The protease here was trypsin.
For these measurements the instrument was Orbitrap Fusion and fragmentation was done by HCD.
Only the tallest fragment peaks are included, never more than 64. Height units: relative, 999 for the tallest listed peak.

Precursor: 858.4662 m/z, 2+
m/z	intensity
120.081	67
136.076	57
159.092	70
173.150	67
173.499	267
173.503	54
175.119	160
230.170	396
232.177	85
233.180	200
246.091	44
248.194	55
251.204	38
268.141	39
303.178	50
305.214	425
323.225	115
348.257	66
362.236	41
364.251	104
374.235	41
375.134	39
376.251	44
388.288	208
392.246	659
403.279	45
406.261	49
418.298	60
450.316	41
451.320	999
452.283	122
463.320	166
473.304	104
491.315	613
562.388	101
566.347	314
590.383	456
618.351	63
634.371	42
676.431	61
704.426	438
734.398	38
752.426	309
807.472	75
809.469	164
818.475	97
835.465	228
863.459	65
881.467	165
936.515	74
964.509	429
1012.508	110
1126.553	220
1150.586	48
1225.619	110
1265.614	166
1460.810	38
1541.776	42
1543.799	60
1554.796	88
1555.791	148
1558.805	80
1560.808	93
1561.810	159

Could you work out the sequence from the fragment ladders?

Given a precursor m/z of 858.4662 and a charge of 2+, the neutral mass equals 1714.918 Da.

Here is the y series, read from the C-terminus and starting from water plus a proton (19.018):
y1 451.320: +432.302 = K(+304.21)
y2 566.347: +115.027 = D
y3 752.426: +186.079 = W
y4 881.467: +129.041 = E
y5 1012.508: +131.041 = M
y6 1126.553: +114.045 = N
y7 1225.619: +99.066 = V
MH+ minus the last y ion: 490.31 = a mass that would fit W, or S + V, after taking off the terminal +304.21

b series read N-terminus first; origin at a proton (1.007):
b1 392.246: +391.239 = S with the terminal +304.21
b2 491.315: +99.069 = V
b3 590.383: +99.068 = V
b4 704.426: +114.043 = N
b5 835.465: +131.039 = M
b6 964.509: +129.044 = E
b7 1150.586: +186.077 = W
b8 1265.614: +115.028 = D
The whole peptide (MH+ - H2O) lies 432.30 above the last b ion, matching K(+304.21)

This spectrum was matched to [+304.2071]-SVVNMEWDK[+304.2071], which has a computed mass of 1714.921 Da.

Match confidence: high
Annotation: 159.09: immonium W; 246.09: int NM; 305.21: whole tag; 364.25: a1; 375.13: int NME; 392.25: b1; 451.32: y1; 463.32: a2; 473.30: b2-H2O; 491.32: b2; 562.39: a3; 566.35: y2; 590.38: b3; 676.43: a4; 704.43: b4; 752.43: y3; 807.47: a5; 835.47: b5; 863.46: y4-H2O; 881.47: y4; 936.52: a6; 964.51: b6; 1012.51: y5; 1126.55: y6; 1150.59: b7; 1225.62: y7; 1265.61: b8